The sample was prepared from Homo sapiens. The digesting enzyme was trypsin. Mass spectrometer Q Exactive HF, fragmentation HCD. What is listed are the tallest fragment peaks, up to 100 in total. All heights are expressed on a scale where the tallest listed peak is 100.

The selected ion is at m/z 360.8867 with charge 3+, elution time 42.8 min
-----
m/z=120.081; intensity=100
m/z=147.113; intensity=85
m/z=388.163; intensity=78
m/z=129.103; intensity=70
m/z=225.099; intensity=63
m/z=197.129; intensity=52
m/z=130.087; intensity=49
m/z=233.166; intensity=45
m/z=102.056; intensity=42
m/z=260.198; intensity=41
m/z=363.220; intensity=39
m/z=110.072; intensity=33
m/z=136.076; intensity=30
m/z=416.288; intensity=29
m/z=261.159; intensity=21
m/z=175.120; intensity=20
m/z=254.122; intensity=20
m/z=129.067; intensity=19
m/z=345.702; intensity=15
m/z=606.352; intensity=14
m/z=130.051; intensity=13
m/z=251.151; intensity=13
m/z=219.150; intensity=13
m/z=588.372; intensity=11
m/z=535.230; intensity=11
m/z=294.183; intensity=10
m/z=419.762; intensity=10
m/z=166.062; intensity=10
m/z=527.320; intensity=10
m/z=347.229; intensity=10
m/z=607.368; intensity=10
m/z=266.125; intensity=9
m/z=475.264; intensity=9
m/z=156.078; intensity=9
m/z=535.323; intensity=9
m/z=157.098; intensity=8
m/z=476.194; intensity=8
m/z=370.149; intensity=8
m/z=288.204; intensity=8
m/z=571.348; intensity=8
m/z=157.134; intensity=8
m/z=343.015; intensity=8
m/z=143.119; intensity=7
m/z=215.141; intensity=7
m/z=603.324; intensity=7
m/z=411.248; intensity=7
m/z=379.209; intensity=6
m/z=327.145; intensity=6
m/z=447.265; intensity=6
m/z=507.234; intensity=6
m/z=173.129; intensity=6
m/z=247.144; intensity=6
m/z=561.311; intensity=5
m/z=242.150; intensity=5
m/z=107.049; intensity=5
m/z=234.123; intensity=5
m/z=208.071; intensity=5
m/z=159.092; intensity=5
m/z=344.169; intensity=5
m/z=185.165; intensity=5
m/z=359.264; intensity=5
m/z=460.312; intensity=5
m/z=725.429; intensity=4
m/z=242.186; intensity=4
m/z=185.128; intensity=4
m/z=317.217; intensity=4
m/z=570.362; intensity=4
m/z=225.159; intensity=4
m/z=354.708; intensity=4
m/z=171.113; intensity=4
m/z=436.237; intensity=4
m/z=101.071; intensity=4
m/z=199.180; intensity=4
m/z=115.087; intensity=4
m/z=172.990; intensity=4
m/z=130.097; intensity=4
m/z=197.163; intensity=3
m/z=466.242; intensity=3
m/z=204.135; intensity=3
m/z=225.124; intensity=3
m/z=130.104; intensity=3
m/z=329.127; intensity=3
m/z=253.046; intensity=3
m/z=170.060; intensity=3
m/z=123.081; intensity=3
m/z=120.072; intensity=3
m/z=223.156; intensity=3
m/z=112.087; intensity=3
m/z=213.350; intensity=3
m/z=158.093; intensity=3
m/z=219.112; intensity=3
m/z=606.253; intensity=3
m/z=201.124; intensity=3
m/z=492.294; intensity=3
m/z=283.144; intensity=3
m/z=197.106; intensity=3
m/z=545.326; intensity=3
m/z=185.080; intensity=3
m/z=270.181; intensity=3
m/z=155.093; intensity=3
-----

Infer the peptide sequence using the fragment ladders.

The neutral mass of the precursor (m/z 360.8867, 3+) is 1079.638 Da.

We read the y series from the C-terminus, starting from water plus a proton (19.018):
y1 147.113: +128.095 = K
y2 260.198: +113.085 = L/I
y3 347.229: +87.031 = S
y4 460.312: +113.083 = L/I
y5 588.372: +128.060 = Q
y6 725.429: +137.057 = H
The whole peptide (MH+) lies 355.22 above the last y ion, matching a gap, not read here

From these steps alone: [gap 355.22]HQLSLK. L stands for leucine or isoleucine, which have the same mass.

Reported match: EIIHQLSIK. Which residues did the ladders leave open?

355.22 = EII (calculated 355.211)
The peptide's calculated mass is 1079.634 Da.

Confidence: 0.99
Peak identities:
147.113,y1
129.103,y1-H2O
130.087,y1-NH3
102.056,a1
260.198,y2
363.220,y6²⁺
110.072,immonium H
588.372,y5
419.762,y7²⁺
347.229,y3
475.264,b4-H2O
571.348,y5-NH3
215.141,a2
603.324,b5-H2O
411.248,y7-NH3²⁺
379.209,internal IHQ
247.144,b4²⁺
460.312,y4
725.429,y6
242.186,y2-H2O
570.362,y5-H2O
354.708,y6-NH3²⁺
101.071,immonium Q
466.242,internal HQLS
225.124,b2-H2O
492.294,internal IIHQ